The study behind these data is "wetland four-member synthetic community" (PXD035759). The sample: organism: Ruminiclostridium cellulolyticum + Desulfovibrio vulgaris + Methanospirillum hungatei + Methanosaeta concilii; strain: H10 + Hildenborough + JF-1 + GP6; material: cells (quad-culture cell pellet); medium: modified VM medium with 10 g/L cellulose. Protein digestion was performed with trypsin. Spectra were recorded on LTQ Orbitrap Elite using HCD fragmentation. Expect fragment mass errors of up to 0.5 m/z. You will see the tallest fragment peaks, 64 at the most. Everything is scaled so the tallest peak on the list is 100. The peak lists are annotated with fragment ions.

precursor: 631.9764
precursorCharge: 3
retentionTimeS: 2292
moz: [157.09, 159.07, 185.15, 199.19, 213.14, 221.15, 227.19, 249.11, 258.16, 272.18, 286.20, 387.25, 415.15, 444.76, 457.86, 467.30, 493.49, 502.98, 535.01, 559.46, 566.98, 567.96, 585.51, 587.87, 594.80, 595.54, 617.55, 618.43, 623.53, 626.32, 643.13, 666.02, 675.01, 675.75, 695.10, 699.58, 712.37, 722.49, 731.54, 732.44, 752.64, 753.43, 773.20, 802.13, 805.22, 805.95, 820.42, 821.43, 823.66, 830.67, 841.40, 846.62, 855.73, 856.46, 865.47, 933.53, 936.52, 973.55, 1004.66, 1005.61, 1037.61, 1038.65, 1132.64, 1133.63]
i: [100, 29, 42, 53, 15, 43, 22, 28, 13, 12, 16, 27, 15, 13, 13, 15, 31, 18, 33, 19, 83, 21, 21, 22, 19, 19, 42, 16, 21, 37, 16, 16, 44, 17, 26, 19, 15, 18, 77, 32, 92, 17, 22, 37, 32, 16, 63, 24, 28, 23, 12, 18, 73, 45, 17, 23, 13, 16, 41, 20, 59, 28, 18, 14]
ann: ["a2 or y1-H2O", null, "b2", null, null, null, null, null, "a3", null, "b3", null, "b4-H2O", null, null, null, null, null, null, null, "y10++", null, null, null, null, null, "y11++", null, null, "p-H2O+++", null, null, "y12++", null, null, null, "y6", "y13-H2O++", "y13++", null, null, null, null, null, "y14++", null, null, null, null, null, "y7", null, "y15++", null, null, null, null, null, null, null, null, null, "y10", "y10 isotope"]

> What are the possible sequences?
AITFLDTPGHEAFTAM[+15.9949]R - 0.99

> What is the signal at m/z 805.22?
At m/z 805.22: y14++, corresponding to the last 14 residues (FLDTPGHEAFTAMR), charge 2+.

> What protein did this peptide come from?
Translation initiation factor IF-2 (infB, B8I6E7, Ruminiclostridium cellulolyticum), residues 713 to 729.

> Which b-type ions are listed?
b2 and b3.

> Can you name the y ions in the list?
y6, y7, y10, y11, y12, y13, y14 and y15.